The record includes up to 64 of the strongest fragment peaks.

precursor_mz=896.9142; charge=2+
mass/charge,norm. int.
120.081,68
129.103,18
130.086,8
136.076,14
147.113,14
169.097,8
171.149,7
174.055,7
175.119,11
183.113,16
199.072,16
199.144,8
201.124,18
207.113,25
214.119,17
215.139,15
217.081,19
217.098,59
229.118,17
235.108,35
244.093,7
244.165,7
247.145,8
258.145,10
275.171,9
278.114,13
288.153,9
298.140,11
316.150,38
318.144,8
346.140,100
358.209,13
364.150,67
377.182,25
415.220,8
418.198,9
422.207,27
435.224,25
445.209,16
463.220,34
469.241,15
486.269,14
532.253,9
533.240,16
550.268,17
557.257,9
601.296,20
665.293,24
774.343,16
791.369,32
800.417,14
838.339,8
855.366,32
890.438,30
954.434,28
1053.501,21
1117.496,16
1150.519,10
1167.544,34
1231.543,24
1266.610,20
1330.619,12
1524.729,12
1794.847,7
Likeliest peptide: FSEVVNYVW[+3.9949]DQM[+15.9949]QK [fairly confident, 90%]
Formula: C80H117N19O26S; Calculated monoisotopic mass: 1791.8138 Da; Precursor mass error: +0.0 ppm; Intensity explained: 86%; Bond coverage: 12 of 13; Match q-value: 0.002
Matched peaks: imm. F at 120.081 | y1-H2O+ at 129.103 | y1-NH3+ at 130.086 | imm. Y at 136.076 | y1+ at 147.113 | internal VV-CO at 171.149 | internal SE-H2O at 199.072 | internal VV at 199.144 | internal EV-CO at 201.124 | a2+ at 207.113 | internal VN at 214.119 | internal SE at 217.081 | b2-H2O+ at 217.098 | internal EV at 229.118 | b2+ at 235.108 | internal DQ at 244.093 | y2-NH3+ at 258.145 | y2+ at 275.171 | internal NY at 278.114 | internal SEV-H2O at 298.140 | internal SEV at 316.150 | b3-H2O+ at 346.140 | y3-CH4SO+ at 358.209 | b3+ at 364.150 | internal VNY at 377.182 | internal SEVV at 415.220 | y3+ at 422.207 | a4+ at 435.224 | b4-H2O+ at 445.209 | b4+ at 463.220 | y4-CH4SO+ at 486.269 | y4-H2O+ at 532.253 | y4-NH3+ at 533.240 | y4+ at 550.268 | y5-CH4SO+ at 601.296 | y5+ at 665.293 | y6-CH4SO+ at 791.369 | y6-NH3+ at 838.339 | y6+ at 855.366 | y7-CH4SO+ at 890.438 | y7+ at 954.434 | y8-CH4SO+ at 1053.501 | y8+ at 1117.496 | y9-CH4SO+ at 1167.544 | y9+ at 1231.543 | y10-CH4SO+ at 1266.610 | y10+ at 1330.619

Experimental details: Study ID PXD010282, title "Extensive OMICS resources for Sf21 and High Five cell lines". Species listed for the study: Spodoptera frugiperda and Trichoplusia ni. Sample details: strain: Sf21; material: cells; extract: tryptic peptides, high pH reversed-phase prefractionated; method: MaxQuant Andromeda peak list, HCD FTMS. enzyme=trypsin. Fragment m/z values are singly charged equivalents where a charge could be assigned, and as recorded otherwise.